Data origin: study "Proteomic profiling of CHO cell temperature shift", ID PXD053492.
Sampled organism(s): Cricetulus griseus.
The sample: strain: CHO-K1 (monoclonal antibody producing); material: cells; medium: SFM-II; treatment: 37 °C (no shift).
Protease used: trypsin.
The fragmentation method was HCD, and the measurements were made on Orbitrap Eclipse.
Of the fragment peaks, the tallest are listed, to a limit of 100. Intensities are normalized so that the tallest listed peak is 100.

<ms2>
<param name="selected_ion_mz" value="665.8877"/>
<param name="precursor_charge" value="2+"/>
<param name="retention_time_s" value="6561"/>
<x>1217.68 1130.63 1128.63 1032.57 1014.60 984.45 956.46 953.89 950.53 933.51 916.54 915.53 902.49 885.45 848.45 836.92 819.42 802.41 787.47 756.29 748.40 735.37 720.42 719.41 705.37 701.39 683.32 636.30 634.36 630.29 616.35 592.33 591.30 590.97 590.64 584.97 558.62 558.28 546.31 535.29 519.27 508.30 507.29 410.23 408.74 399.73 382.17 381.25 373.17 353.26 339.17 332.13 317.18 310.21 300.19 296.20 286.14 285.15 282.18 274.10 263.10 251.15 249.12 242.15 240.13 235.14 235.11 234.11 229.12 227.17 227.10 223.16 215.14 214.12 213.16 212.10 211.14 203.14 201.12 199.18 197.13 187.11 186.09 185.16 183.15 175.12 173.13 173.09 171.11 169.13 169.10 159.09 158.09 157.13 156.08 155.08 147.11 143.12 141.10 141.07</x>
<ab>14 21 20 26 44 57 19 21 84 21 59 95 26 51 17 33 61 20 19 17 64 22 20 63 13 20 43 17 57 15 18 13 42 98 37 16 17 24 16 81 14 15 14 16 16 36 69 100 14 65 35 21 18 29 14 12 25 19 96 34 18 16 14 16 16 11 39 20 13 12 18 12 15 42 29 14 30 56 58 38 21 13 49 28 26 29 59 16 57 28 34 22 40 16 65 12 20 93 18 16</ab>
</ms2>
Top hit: APLVPPGSPVVNAL
Chance of being right: 0.99
Mods: none; Cleavages seen: 7 of 13; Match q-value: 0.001; Measured neutral mass: 1329.761 Da; Peptide ends: one end was not made by the enzyme; Order not shown by the fragments: A1-P2, P5-S8, P9-V10, A13-L14
What each peak is: {"b4": 381.25, "b3": 282.18, "b10": 915.53, "y10": 950.53, "int. PPGSPV": 535.29, "b8": 719.41, "y2": 203.14, "b11": 1014.60, "int. PPGS": 339.17, "b2": 169.10, "int. PLV": 310.21, "y11-NH3": 1032.57, "y10-NH3": 933.51, "b12": 1128.63, "b8-H2O": 701.39, "int. VNA": 285.15, "a2": 141.10, "y3": 317.18, "int. PVV": 296.20}